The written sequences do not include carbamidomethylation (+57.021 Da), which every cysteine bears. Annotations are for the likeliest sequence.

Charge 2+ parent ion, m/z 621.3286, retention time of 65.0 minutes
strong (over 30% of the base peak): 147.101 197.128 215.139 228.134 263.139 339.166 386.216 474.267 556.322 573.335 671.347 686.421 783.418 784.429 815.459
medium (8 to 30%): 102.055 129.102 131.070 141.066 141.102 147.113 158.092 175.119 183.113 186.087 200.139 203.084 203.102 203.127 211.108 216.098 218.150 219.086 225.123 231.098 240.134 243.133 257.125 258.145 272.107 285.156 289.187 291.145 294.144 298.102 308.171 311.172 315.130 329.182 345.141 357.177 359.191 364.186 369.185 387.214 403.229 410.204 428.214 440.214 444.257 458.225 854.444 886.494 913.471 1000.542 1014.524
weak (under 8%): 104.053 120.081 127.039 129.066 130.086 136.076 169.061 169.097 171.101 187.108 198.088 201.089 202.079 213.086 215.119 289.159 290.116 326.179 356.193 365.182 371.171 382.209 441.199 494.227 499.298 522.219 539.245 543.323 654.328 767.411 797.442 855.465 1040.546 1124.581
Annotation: 175.12 y1, 289.16 y3, 386.22 y4, 499.30 y5, 556.32 y6, 671.35 y7, 784.43 y8, 913.47 y9, 1014.52 y10, 228.13 b2, 329.18 b3, 458.23 b4, 158.09 y1-NH3, 369.19 y4-NH3, 654.33 y7-NH3, 767.41 y8-NH3, 211.11 b2-NH3, 311.17 b3-H2O, 440.21 b4-H2O, 441.20 b4-NH3, 200.14 a2, 345.14 internal-NTE, 102.06 E immonium
Peptide: LNTELN[Deamidated]GLPGGR
Probability: 99%
Modified residues: deamidation on N6
Chemical formula: C52H88N16O19
Precursor mass error: +1.2 ppm
Species: Chlamydomonas reinhardtii
Measured neutral mass: 1240.643 Da
Order not shown by the fragments: L1-N2

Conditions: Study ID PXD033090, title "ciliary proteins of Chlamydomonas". The specimen is from Chlamydomonas reinhardtii. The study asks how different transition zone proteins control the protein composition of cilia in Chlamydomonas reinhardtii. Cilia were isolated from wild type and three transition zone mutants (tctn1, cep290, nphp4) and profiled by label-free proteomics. Sample conditions: strain: 21gr (CC-1690, mt+); genotype: wild type; material: cilia. Protease for the digest: trypsin. Instrument and fragmentation method: Q Exactive HF, HCD.